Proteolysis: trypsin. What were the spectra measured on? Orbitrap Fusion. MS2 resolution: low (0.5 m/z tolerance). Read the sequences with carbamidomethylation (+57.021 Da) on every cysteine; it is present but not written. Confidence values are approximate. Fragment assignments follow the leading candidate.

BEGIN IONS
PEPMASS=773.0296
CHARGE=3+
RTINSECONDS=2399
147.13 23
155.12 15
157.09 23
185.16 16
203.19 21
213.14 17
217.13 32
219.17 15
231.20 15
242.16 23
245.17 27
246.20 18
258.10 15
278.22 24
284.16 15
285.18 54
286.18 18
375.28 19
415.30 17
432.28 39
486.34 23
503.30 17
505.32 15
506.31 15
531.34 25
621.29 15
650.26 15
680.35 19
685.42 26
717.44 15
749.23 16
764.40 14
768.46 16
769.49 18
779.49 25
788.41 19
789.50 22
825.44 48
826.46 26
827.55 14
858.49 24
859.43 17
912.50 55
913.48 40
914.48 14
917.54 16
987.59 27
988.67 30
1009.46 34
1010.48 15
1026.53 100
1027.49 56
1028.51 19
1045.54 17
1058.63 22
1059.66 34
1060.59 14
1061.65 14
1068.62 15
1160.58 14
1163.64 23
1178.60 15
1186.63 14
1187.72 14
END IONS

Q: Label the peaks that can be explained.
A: 147.13 [y1 +K] | 278.22 [y2 +M] | 506.31 [y4 +EV] | 621.29 [y5 +D] | 768.46 [y6 +F] | 825.44 [y7 +G] | 912.50 [y8 +S] | 1026.53 [y9 +N] | 157.09 [b2 +GV] | 285.18 [b3 +Q] | 432.28 [b4 +F] | 531.34 [b5 +V] | 788.41 [b7 +QE] | 1178.60 [b11] | 1009.46 [y9-NH3] | 858.49 [b8-NH3] | 1160.58 [b11-H2O] | 503.30 [a5] | 826.46 [y7 isotope] | 859.43 [b8-NH3 isotope] | 913.48 [y8 isotope] | 1010.48 [y9-NH3 isotope] | 1027.49 [y9 isotope]

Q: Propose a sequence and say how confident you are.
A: GVQFVQESTDSINSGFDEVMK
Match probability: 99%
Not ruled out: -

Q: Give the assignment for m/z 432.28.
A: The signal at m/z 432.28 is annotated b4: the first 4 residues (GVQF), charge 1+.

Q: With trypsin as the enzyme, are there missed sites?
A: Count: 0.